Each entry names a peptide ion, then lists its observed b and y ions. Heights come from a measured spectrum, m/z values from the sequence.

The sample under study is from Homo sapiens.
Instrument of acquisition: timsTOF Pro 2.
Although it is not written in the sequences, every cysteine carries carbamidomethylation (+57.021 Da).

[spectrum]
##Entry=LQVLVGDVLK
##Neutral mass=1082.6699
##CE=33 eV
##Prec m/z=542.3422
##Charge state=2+
|M/Z|norm. int. [%]|label|
|-----|-----|-----|
|242.150|56|b(2)|
|260.197|24|y(2)|
|341.218|12|b(3)|
|359.265|7|y(3)|
|474.292|44|y(4)|
|531.314|36|y(5)|
|630.382|97|y(6)|
|743.466|12|y(7)|
|842.535|100|y(8)|
|970.593|8|y(9)|

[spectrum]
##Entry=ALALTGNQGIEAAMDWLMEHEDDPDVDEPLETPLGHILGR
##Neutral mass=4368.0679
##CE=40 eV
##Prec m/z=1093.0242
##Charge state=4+
|M/Z|norm. int. [%]|label|
|-----|-----|-----|
|369.250|49|b(4)|
|470.297|60|b(5)|
|527.319|49|b(6)|
|546.812|100|y(10)++|
|641.362|50|b(7)|
|651.880|60|y(12)++|
|652.389|18|y(6)|
|716.401|79|y(13)++|
|769.420|41|b(8)|
|826.442|40|b(9)|
|862.526|26|y(8)|
|929.489|51|y(17)++|
|939.526|70|b(10)|
|1109.037|53|y(20)++|
|1177.567|42|y(21)++|
|1302.753|92|y(12)|
|1457.190|36|y(25)++|

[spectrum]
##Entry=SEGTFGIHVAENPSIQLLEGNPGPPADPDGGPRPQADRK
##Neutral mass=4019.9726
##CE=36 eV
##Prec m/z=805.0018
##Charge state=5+
|M/Z|norm. int. [%]|label|
|-----|-----|-----|
|274.103|67|b(3)|
|303.214|60|y(2)|
|484.275|34|y(8)++|
|541.297|100|y(10)++|
|564.770|71|b(11)++|
|647.337|58|y(12)++|
|670.318|57|b(13)++|
|704.850|44|y(13)++|
|713.833|45|b(14)++|
|770.376|66|b(15)++|
|788.895|66|y(15)++|
|834.405|61|b(16)++|
|837.421|40|y(16)++|
|865.932|41|y(17)++|
|890.947|50|b(17)++|
|914.458|65|y(18)++|
|928.452|79|b(9)|
|947.489|54|b(18)++|
|971.480|62|y(19)++|
|999.489|27|b(10)|
|999.991|48|y(20)++|
|1064.512|35|y(21)++|
|1081.586|7|y(10)|
|1121.054|56|y(22)++|
|1128.532|48|b(11)|
|1242.575|7|b(12)|
|1293.666|30|y(12)|
|1539.744|23|b(15)|

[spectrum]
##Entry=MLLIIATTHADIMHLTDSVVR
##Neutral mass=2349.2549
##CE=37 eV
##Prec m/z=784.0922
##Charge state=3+
|M/Z|norm. int. [%]|label|
|-----|-----|-----|
|245.132|65|b(2)|
|358.216|30|b(3)|
|460.288|74|y(4)|
|463.756|8|y(8)++|
|471.300|47|b(4)|
|575.315|23|y(5)|
|584.384|47|b(5)|
|585.819|40|y(10)++|
|676.362|31|y(6)|
|789.446|64|y(7)|
|797.904|48|y(14)++|
|848.428|65|y(15)++|
|883.946|100|y(16)++|
|926.505|29|y(8)|
|940.488|79|y(17)++|
|997.030|56|y(18)++|
|1053.572|67|y(19)++|
|1285.657|8|y(11)|

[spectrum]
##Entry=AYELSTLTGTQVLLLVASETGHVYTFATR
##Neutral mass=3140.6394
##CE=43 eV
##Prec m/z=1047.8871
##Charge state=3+
|M/Z|norm. int. [%]|label|
|-----|-----|-----|
|235.108|87|b(2)|
|347.204|100|y(3)|
|364.150|57|b(3)|
|477.234|65|b(4)|
|564.266|81|b(5)|
|758.383|11|y(6)|
|778.398|52|b(7)|
|879.446|49|b(8)|
|1037.515|11|b(10)|
|1132.108|24|y(21)++|
|1182.632|94|y(22)++|
|1239.174|95|y(23)++|
|1333.213|42|y(25)++|
|1368.654|75|y(12)|

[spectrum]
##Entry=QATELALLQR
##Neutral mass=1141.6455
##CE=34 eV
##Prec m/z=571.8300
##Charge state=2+
|M/Z|norm. int. [%]|label|
|-----|-----|-----|
|301.151|36|b(3)|
|416.262|18|y(3)|
|430.193|25|b(4)|
|529.346|83|y(4)|
|543.277|33|b(5)|
|600.383|82|y(5)|
|713.467|60|y(6)|
|842.509|100|y(7)|
|943.557|73|y(8)|
|1014.594|32|y(9)|

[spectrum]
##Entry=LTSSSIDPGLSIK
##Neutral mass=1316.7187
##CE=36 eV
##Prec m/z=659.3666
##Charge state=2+
|M/Z|norm. int. [%]|label|
|-----|-----|-----|
|347.229|3|y(3)|
|517.334|28|y(5)|
|614.387|100|y(6)|
|704.346|3|b(7)|
|729.414|20|y(7)|
|842.498|23|y(8)|
|929.530|17|y(9)|
|971.504|22|b(10)|
|1016.562|34|y(10)|
|1103.594|24|y(11)|
|1204.642|20|y(12)|

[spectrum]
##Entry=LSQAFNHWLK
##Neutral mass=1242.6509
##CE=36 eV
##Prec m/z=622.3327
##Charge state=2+
|M/Z|norm. int. [%]|label|
|-----|-----|-----|
|400.219|44|b(4)|
|697.378|39|y(5)|
|844.446|31|y(6)|
|915.484|69|y(7)|
|984.469|87|b(8)|
|1043.542|100|y(8)|

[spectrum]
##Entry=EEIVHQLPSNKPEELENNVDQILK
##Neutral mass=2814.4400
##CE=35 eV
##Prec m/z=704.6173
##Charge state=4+
|M/Z|norm. int. [%]|label|
|-----|-----|-----|
|260.197|65|y(2)|
|372.177|57|b(3)|
|373.281|62|y(3)|
|501.340|86|y(4)|
|608.304|55|b(5)|
|616.366|62|y(5)|
|638.338|52|b(11)++|
|686.865|63|b(12)++|
|715.435|71|y(6)|
|736.362|56|b(6)|
|829.478|52|y(7)|
|849.446|91|b(7)|
|943.521|9|y(8)|
|984.008|100|y(17)++|
|993.992|70|b(17)++|
|1033.531|40|b(9)|
|1051.013|55|b(18)++|
|1072.563|17|y(9)|
|1147.574|53|b(10)|
|1540.785|21|y(13)|

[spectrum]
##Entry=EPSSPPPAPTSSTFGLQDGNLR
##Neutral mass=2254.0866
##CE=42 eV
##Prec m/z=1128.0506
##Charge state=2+
|M/Z|norm. int. [%]|label|
|-----|-----|-----|
|459.267|52|y(4)|
|763.362|33|b(8)|
|1048.495|100|b(11)|
|1135.527|67|b(12)|
|1492.739|47|y(14)|